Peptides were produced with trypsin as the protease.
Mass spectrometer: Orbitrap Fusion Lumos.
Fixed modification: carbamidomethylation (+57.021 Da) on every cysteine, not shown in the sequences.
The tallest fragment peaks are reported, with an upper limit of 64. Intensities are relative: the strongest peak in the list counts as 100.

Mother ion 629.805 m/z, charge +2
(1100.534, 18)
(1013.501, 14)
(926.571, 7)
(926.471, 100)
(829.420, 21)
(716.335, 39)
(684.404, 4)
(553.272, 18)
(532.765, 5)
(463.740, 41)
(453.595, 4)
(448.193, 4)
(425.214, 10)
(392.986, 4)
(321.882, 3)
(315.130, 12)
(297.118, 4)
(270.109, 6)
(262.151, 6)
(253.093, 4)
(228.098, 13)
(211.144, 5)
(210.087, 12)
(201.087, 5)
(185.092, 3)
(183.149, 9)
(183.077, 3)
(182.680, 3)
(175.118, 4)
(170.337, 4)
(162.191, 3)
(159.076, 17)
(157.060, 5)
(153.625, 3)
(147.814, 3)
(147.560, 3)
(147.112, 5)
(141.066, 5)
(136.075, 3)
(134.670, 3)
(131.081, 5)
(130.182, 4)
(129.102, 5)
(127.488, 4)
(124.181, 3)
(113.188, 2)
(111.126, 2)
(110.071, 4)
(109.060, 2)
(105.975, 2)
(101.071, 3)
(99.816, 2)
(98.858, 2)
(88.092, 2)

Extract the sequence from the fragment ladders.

Taking the precursor at m/z 629.805 with its charge of 2+, we get a neutral mass of 1257.595 Da.

y-ion ladder, read starting at the C-terminus, from H2O plus a proton (19.018):
y1 175.118: +156.100 = R
y2 262.151: +87.033 = S
y3 425.214: +163.063 = Y
y4 553.272: +128.058 = Q
y5 716.335: +163.063 = Y
y6 829.420: +113.085 = L/I
y7 926.471: +97.051 = P
y8 1013.501: +87.030 = S
y9 1100.534: +87.033 = S
Step from the last y ion to MH+: 158.07 = maybe A + S, or G + T; order not shown

Partial sequence: <gap 158.07>SSPLYQYSR. Each L may be isoleucine.

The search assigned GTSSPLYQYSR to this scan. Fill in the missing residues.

- GT: calculated 158.069, observed 158.07
Total: 1257.599 Da calculated, 1257.595 Da from the precursor.

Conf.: very high
Ion assignments:
| m/z | ion |
|---|---|
| 175.118 | y1 |
| 262.151 | y2 |
| 425.214 | y3 |
| 553.272 | y4 |
| 716.335 | y5 |
| 829.420 | y6 |
| 926.471 | y7 |
| 463.740 | y7^2 |
| 1013.501 | y8 |
| 1100.534 | y9 |
| 159.076 | b2 |
| 141.066 | b2-H2O |
| 228.098 | b3-H2O |
| 315.130 | b4-H2O |
| 131.081 | a2 |
| 183.149 | int. PL-CO |
| 185.092 | int. SP |
| 211.144 | int. PL |
| 101.071 | immonium Q |
| 136.075 | immonium Y |